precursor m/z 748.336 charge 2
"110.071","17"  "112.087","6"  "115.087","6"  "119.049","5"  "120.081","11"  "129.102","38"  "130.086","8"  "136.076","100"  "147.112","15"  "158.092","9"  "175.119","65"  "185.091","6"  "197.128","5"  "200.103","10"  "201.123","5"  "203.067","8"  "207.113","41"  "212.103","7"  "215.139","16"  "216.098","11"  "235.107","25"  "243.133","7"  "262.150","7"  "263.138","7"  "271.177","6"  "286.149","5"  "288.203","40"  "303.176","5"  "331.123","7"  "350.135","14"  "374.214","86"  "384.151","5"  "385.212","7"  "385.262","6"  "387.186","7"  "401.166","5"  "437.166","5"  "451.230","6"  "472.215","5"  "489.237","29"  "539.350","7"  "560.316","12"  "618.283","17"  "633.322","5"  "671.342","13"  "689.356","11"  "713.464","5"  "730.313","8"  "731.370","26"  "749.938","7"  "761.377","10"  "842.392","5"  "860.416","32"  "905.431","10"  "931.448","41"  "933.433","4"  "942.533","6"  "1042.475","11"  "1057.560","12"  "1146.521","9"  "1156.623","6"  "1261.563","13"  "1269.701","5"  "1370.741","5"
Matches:
1. YADSQAELEN(deam)AQR - 99%
Modified residues: deamidation on N10 | Calculated monoisotopic mass: 1494.6587 Da | Matched intensity: 64% | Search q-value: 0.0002 | Measured neutral mass: 1494.657 Da | Residues whose order the peaks leave open: Y1-A2
Marked peaks:
imm R-NH3	112.087
imm Y	136.076
y1-NH3	158.092
y1	175.119
internal-QA	200.103
internal-DS	203.067
a2	207.113
internal-EL-CO	215.139
internal-SQ	216.098
b2	235.107
internal-EL	243.133
y2-NH3	286.149
y2	303.176
internal-DSQ	331.123
b3	350.135
y3	374.214
b4	437.166
y4-NH3	472.215
y4	489.237
y5	618.283
y6	731.370
y7-H2O	842.392
y7	860.416
y8	931.448
y9-NH3	1042.475
y10	1146.521
y11	1261.563

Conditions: The material is from Schistosoma mansoni. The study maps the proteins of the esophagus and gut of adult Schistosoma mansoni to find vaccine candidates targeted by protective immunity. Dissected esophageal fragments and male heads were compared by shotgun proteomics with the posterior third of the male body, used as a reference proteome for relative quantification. Conditions of this sample: material: male posterior third (back end); time: adult, 45 days after mouse infection; sex: male. Protease for the digest: trypsin.